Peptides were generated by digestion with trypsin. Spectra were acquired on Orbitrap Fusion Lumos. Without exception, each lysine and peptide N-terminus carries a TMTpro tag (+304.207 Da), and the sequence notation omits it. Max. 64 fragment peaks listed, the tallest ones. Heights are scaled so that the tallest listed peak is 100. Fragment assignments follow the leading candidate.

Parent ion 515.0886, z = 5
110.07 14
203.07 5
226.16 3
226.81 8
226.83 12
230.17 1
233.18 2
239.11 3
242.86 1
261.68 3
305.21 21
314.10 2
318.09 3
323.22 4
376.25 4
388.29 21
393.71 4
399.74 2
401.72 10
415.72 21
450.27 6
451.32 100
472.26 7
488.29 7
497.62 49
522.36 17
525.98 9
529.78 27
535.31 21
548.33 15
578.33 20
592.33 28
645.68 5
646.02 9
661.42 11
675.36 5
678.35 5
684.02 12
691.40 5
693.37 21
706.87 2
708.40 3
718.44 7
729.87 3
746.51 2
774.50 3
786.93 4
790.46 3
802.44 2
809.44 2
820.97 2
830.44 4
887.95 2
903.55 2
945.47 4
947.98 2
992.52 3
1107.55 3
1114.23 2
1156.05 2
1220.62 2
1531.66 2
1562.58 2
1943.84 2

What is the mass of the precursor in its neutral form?
The m/z less the proton mass (1.00728), all multiplied by 5, is 2570.407 Da.

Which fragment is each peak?
451.32 → y1 +K
226.16 → y1^2+
522.36 → y2 +A
261.68 → y2^2+
376.25 → b1 +A
592.33 → b3 +TD
693.37 → b4 +T
830.44 → b5 +H
415.72 → b5^2+
472.26 → b6^2+ +L
529.78 → b7^2+ +D
497.62 → b8^3+ +K
535.31 → b9^3+ +I
578.33 → b10^3+ +E
645.68 → b12^3+ +SD
684.02 → b13^3+ +D
675.36 → b4-H2O
802.44 → a5
203.07 → SD internal
239.11 → TH internal
318.09 → SDD internal
548.33 → DK internal
661.42 → LDK internal
774.50 → LDKI internal
790.46 → DKIE internal
110.07 → Imm-H
305.21 → whole tag
646.02 → b12^3+ isotope

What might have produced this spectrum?
ATDTHLDKIESDDAK
P(correct): 99%

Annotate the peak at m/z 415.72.
The peak at m/z 415.72 comes from b5^2+, that is, the first 5 residues (ATDTH), charge 2+.

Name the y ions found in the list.
y1 and y2.

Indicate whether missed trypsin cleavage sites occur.
1, C-terminal to K8.